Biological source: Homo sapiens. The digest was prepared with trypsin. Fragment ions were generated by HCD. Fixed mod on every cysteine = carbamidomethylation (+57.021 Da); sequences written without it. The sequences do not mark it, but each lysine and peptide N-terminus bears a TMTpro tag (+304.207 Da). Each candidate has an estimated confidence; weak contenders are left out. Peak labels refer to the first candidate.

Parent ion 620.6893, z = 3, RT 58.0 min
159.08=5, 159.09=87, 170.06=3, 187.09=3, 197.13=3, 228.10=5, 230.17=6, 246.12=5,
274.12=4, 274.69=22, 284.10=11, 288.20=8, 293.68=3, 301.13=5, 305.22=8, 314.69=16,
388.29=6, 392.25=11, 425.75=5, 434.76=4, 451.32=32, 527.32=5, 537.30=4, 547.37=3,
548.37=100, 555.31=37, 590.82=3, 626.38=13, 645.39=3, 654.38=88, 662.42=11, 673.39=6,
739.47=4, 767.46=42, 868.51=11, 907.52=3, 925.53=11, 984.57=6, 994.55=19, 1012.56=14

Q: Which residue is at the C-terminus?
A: Lysine, i.e. K.

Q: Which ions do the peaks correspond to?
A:
internal TG	159.08
immonium W	159.09
internal SW-CO	246.12
internal SW	274.12
y2++	274.69
internal WN	301.13
tag ion	305.22
b1+	392.25
y1+	451.32
a2+	527.32
b2-H2O+	537.30
y2+	548.37
b2+	555.31
a3+	626.38
y3-NH3+	645.39
b3+	654.38
y3+	662.42
a4+	739.47
b4+	767.46
b5+	868.51
b6-H2O+	907.52
b6+	925.53
a7+	984.57
b7-H2O+	994.55
b7+	1012.56

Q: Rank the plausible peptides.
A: SYVITGSWNPK
How sure: secure, 99%

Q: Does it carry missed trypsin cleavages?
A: No.